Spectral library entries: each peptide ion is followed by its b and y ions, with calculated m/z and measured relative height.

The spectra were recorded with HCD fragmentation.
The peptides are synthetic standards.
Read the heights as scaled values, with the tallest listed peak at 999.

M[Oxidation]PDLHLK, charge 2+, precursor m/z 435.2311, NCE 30
722.420=999 y6+
147.113=933 y1+
361.713=515 y6++
260.197=459 y2+
625.367=451 y5+
510.340=346 y4+
397.256=232 y3+
610.265=178 b5+
473.206=170 b4+
245.095=140 b2+
305.636=41 b5++
360.122=34 b3+

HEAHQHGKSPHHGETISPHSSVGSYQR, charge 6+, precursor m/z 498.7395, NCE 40
303.178=999 y2+
466.241=604 y3+
175.119=386 y1+
624.295=313 b17+++
610.294=312 y5+
267.109=257 b2+
553.273=243 y4+
623.795=213 b11++
557.589=211 b15+++
603.263=204 b5+
523.907=202 b14+++
475.205=160 b4+
461.885=107 b12+++
233.624=96 y3++
370.665=93 b6++
555.265=90 b10++
656.646=86 b18+++
159.073=85 b4+++
338.146=81 b3+
416.199=77 b11+++
302.135=70 b5++
692.324=61 b12++
463.223=57 b8++
480.892=54 b13+++
595.284=53 b16+++
785.356=50 b14++
399.176=49 b7++
659.317=48 y18+++
659.331=48 y12++
559.273=45 y10++

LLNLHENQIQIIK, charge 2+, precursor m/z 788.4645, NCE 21
675.380=999 y11++
658.870=713 b11++
602.328=685 b10++
1122.627=631 y9+
985.568=499 y8+
1316.732=438 b11+
260.197=384 y2+
591.361=380 b5+
341.218=373 b3+
561.817=340 y9++
147.113=314 y1+
1075.589=278 b9+
856.525=271 y7+
618.359=254 y10++
715.412=245 b12++
1429.816=236 b12+
1203.648=229 b10+
454.302=227 b4+
501.340=216 y4+
720.404=189 b6+
731.922=187 y12++
962.505=162 b8+
373.281=153 y3+
614.424=114 y5+
227.175=90 b2+
1235.711=86 y10+

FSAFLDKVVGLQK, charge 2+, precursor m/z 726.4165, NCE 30
886.536=999 y8+
999.620=917 y9+
609.366=837 y11++
652.882=793 y12++
445.277=750 y4+
573.848=623 y10++
306.145=540 b3+
544.345=527 y5+
147.113=479 y1+
771.509=436 y7+
1146.688=423 y10+
275.171=390 y2+
1007.556=354 b9+
908.488=353 b8+
235.108=326 b2+
643.414=323 y6+
1177.662=309 b11+
453.213=277 b4+
1217.725=261 y11+
1064.578=186 b10+
681.324=177 b6+
500.314=169 y9++
1305.720=149 b12+
809.419=143 b7+
388.255=113 y3+
566.297=97 b5+
1304.757=75 y12+
443.771=58 y8++
504.282=18 b9++
532.792=18 b10++

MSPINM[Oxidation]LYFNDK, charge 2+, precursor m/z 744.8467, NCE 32
635.810=999 y10++
1060.477=661 y8+
686.314=440 y5+
523.251=418 y4+
799.398=288 y6+
376.183=269 y3+
262.140=182 y2+
1270.614=175 y10+
147.113=158 y1+
219.080=157 b2+
946.434=139 y7+
1173.561=135 y9+
679.326=81 y11++
530.742=39 y8++
316.133=39 b3+
1357.646=35 y11+
587.284=32 y9++
429.217=15 b4+

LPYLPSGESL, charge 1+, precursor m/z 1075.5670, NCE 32
589.283=999 y6+
374.207=799 b3+
211.144=284 b2+
487.292=210 b4+
702.367=181 y7+
219.134=86 y2+
492.230=50 y5+
962.483=50 y9+
857.440=26 b8+
671.376=20 b6+
405.198=20 y4+
944.472=19 b9+
584.344=18 b5+
728.398=10 b7+
132.102=8 y1+
348.177=6 y3+
865.430=6 y8+

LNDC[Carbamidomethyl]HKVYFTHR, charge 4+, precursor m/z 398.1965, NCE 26
560.294=999 y4+
492.898=980 y11+++
413.226=916 y3+
723.357=808 y5+
454.884=579 y10+++
312.178=372 y2+
175.119=327 y1+
416.542=315 y9+++
544.293=291 y8++
624.309=259 y9++
681.822=247 y10++
362.182=236 y5++
822.426=208 y6+
475.764=155 y7++
280.651=138 y4++
207.116=107 y3++
950.521=80 y7+
228.134=80 b2+
411.716=75 y6++
156.593=61 y2++
363.198=59 y8+++
343.161=32 b3+